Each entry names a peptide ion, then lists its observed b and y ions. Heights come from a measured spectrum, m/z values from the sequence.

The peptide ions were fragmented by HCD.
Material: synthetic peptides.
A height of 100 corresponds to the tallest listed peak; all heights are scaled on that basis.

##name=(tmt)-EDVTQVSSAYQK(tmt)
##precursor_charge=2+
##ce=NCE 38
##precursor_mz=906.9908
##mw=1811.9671
1454.77  3 "y11+"
1437.71  3 "b11+"
1339.74  7 "y10+"
1309.65  5 "b10+"
1240.67  11 "y9+"
1146.58  10 "b9+"
1139.63  9 "y8+"
1075.55  7 "b8+"
1011.57  16 "y7+"
988.51  10 "b7+"
912.50  36 "y6+"
901.48  26 "b6+"
825.47  16 "y5+"
802.41  46 "b5+"
738.43  15 "y4+"
674.36  26 "b4+"
667.40  26 "y3+"
573.31  29 "b3+"
504.33  28 "y2+"
474.24  100 "b2+"
376.28  44 "y1+"
359.21  23 "b1+"
$$$$

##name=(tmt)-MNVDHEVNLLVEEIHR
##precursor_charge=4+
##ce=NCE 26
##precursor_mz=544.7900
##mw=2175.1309
895.50  2 "y7+"
876.45  5 "b13++"
811.92  3 "b12++"
782.42  32 "y6+"
747.40  8 "b11++"
744.40  2 "y12++"
697.87  38 "b10++"
689.35  7 "b4+"
683.35  41 "y5+"
675.87  1 "y11++"
641.33  100 "b9++"
584.78  59 "b8++"
554.30  16 "y4+"
527.76  8 "b7++"
496.60  3 "y12+++"
478.23  7 "b6++"
448.25  1 "y7++"
425.26  9 "y3+"
413.71  3 "b5++"
391.71  10 "y6++"
342.18  7 "y5++"
312.18  6 "y2+"
277.66  3 "y4++"
213.13  1 "y3++"
175.12  5 "y1+"
$$$$

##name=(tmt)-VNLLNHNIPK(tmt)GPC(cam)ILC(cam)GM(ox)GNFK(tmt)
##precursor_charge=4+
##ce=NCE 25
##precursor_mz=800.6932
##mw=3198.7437
1071.63  14 "b15++"
1058.50  29 "y7+"
1027.04  86 "y14++"
898.47  29 "y6+"
836.12  29 "b18+++"
787.11  14 "b17+++"
768.10  29 "b16+++"
714.76  43 "b15+++"
694.41  43 "y4+"
677.06  14 "b14+++"
574.34  100 "b8++"
529.75  14 "y7++"
523.34  29 "y2+"
517.80  71 "b7++"
460.78  14 "b6++"
376.28  29 "y1+"
$$$$

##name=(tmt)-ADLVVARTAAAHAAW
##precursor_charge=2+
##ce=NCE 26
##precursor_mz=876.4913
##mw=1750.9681
1451.78  1 "y14+"
1336.75  7 "y13+"
1268.75  6 "b11+"
1223.66  2 "y12+"
1197.72  3 "b10+"
1126.68  2 "b9+"
1124.60  5 "y11+"
1025.53  4 "y10+"
798.49  1 "b6+"
774.45  100 "b14++"
738.93  71 "b13++"
727.46  4 "b5+"
703.41  43 "b12++"
634.88  3 "b11++"
628.39  7 "b4+"
626.30  3 "y6+"
599.36  2 "b10++"
555.27  5 "y5+"
529.32  4 "b3+"
484.23  9 "y4+"
416.23  22 "b2+"
301.21  4 "b1+"
205.10  1 "y1+"
$$$$

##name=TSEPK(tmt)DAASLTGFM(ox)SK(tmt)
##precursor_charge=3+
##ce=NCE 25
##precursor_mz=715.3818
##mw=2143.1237
1387.73  7 "b12+"
1330.71  7 "b11+"
1229.66  21 "b10+"
1186.63  7 "y9+"
1116.57  14 "b9+"
1115.60  14 "y8+"
1029.54  21 "b8+"
1028.56  14 "y7+"
958.50  14 "b7+"
915.48  64 "y6+"
914.01  14 "y13++"
887.47  7 "b6+"
884.93  7 "b15++"
814.43  100 "y5+"
767.90  14 "b13++"
757.41  36 "y4+"
686.85  7 "y11++"
665.86  36 "b11++"
615.33  21 "b10++"
610.34  50 "y3+"
593.82  7 "y9++"
558.79  14 "b9++"
558.30  14 "y8++"
515.27  14 "b8++"
514.79  14 "y7++"
479.76  7 "b7++"
463.31  50 "y2+"
458.24  43 "y6++"
407.72  7 "y5++"
379.21  14 "y4++"
376.28  50 "y1+"
305.68  14 "y3++"
$$$$

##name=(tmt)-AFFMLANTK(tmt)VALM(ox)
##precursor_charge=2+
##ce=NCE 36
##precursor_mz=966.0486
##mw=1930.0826
1205.71  7 "y9+"
1125.60  11 "b8+"
1092.63  9 "y8+"
1024.55  11 "b7+"
910.51  31 "b6+"
883.53  34 "b12++"
839.47  37 "b5+"
826.98  100 "b11++"
791.47  67 "b10++"
742.41  36 "y11++"
741.93  88 "b9++"
726.38  60 "b4+"
595.34  57 "b3+"
448.28  57 "b2+"
301.21  60 "b1+"
279.14  7 "y2+"
166.05  10 "y1+"
$$$$

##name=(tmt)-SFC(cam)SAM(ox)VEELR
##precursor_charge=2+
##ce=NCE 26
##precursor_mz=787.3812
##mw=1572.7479
1399.64  16 "b10+"
1286.56  33 "b9+"
1257.56  11 "y10+"
1157.52  20 "b8+"
1110.49  6 "y9+"
1028.47  13 "b7+"
950.46  8 "y8+"
929.41  18 "b6+"
782.37  20 "b5+"
711.33  7 "b4+"
645.36  5 "y5+"
624.30  17 "b3+"
546.29  8 "y4+"
464.27  18 "b2+"
417.25  26 "y3+"
317.20  26 "b1+"
288.20  100 "y2+"
175.12  46 "y1+"
$$$$

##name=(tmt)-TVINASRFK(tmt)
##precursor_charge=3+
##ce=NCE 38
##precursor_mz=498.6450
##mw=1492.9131
1064.64  5 "y7+"
951.56  7 "y6+"
815.48  14 "b6+"
728.45  19 "b5+"
657.41  64 "b4+"
582.36  36 "y8++"
559.83  7 "b8++"
543.37  55 "b3+"
532.82  19 "y7++"
523.34  100 "y2+"
486.30  36 "b7++"
476.28  10 "y6++"
430.29  83 "b2+"
419.26  12 "y5++"
383.74  5 "y4++"
376.28  76 "y1+"
340.23  5 "y3++"
331.22  26 "b1+"
262.18  5 "y2++"
$$$$

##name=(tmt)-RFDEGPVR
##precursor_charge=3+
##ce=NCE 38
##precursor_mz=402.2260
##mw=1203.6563
834.43  6 "b5+"
819.40  9 "y7+"
557.30  33 "y5+"
466.25  20 "b6++"
428.26  69 "y4+"
417.72  98 "b5++"
389.21  21 "b4++"
371.24  33 "y3+"
324.69  100 "b3++"
274.19  13 "y2+"
193.64  13 "b1++"
186.12  10 "y3++"
175.12  71 "y1+"
$$$$

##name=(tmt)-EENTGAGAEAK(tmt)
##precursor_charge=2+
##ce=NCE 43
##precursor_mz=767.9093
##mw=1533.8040
1159.54  26 "b10+"
1088.51  35 "b9+"
959.46  28 "b8+"
933.52  19 "y8+"
888.43  37 "b7+"
832.47  43 "y7+"
831.40  38 "b6+"
760.37  52 "b5+"
704.41  47 "y5+"
703.35  27 "b4+"
602.30  46 "b3+"
488.26  89 "b2+"
447.31  92 "y2+"
376.28  87 "y1+"
359.21  100 "b1+"
$$$$

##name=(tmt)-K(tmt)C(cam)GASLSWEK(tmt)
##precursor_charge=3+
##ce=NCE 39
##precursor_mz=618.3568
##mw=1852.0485
1266.64  6 "y9+"
1162.67  6 "b7+"
978.55  8 "y6+"
962.55  10 "b5+"
891.51  16 "y5+"
875.52  8 "b4+"
778.43  54 "y4+"
739.40  16 "b9++"
691.40  43 "y3+"
674.88  10 "b8++"
581.84  48 "b7++"
538.32  35 "b6++"
505.32  59 "y2+"
481.78  92 "b5++"
438.26  48 "b4++"
402.74  18 "b3++"
376.28  100 "y1+"
374.23  9 "b2++"
294.22  10 "b1++"
$$$$